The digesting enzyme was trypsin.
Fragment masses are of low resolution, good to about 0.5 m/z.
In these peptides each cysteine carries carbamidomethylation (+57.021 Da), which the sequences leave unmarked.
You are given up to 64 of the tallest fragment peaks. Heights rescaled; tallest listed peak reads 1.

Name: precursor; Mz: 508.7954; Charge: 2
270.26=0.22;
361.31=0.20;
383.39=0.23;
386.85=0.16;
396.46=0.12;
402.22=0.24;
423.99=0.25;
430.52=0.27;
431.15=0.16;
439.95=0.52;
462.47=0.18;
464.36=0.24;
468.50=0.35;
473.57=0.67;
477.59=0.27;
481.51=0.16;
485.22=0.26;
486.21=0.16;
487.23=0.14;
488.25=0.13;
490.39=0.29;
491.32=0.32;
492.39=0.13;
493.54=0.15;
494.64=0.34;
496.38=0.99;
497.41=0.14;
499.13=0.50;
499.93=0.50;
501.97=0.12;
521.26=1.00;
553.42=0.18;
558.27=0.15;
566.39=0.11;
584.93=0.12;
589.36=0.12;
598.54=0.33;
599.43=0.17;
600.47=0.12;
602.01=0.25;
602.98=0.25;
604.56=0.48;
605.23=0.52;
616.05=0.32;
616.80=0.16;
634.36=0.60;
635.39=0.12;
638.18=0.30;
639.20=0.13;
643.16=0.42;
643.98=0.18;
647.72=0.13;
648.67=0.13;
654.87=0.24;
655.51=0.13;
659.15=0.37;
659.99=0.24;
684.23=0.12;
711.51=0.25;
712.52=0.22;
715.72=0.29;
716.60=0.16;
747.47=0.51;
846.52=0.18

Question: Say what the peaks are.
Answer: 464.36 is y4 | 521.26 is y5 +G | 634.36 is y6 +L | 747.47 is y7 +L | 846.52 is y8 +V | 423.99 is y8^2 | 270.26 is b3 +GLV | 383.39 is b4 +L | 496.38 is b5 +L | 553.42 is b6 +G | 497.41 is b5+i | 635.39 is y6+i

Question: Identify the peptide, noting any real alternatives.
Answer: GLVLLGGMEK
Reliability: near certain
Runners-up: none close

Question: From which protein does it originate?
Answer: Neurotrypsin (CGI_10015645, K1QUE4), residues 1575 to 1584; number of other genes with the same peptide: 1.

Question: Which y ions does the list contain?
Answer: y4, y5, y6, y7 and y8.